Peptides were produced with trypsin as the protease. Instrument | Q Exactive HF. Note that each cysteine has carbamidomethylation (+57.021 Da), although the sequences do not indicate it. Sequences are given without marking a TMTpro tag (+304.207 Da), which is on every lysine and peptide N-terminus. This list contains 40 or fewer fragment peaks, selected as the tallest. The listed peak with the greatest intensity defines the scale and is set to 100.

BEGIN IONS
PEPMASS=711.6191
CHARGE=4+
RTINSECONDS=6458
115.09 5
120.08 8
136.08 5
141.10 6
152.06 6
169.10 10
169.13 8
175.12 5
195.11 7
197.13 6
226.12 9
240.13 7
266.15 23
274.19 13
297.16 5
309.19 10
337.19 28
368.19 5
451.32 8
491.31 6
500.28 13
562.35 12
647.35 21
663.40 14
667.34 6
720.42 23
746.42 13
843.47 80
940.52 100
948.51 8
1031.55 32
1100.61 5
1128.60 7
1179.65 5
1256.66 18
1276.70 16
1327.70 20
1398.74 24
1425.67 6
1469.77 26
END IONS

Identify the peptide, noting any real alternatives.
- SVATGPMT[Phospho]PQAAAPPAAPPVFPEVR [0.99]

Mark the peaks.
175.12 y_1, 274.19 y_2, 500.28 y_4, 647.35 y_5, 746.42 y_6, 843.47 y_7, 940.52 y_8, 1179.65 y_11, 1276.70 y_12, 491.31 b_2, 562.35 b_3, 663.40 b_4, 720.42 b_5, 948.51 b_7, 1425.67 b_11, 1031.55 b_8-H3PO4, 1128.60 b_9-H3PO4, 1256.66 b_10-H3PO4, 1327.70 b_11-H3PO4, 1398.74 b_12-H3PO4, 1469.77 b_13-H3PO4, 141.10 int. AP-CO, 169.10 int. AP, 169.13 int. PV-CO, 195.11 int. PP, 197.13 int. PV, 226.12 int. PQ, 240.13 int. AAP, 266.15 int. APP, 297.16 int. PQA, 337.19 int. AAPP, 368.19 int. PQAA, 667.34 int. PPVFPE, 120.08 Imm-F

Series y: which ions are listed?
y1, y2, y4, y5, y6, y7, y8, y11 and y12.

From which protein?
G protein-regulated inducer of neurite outgrowth 1 (Gprin1, A0A8I6AJM0), residues 772 to 796.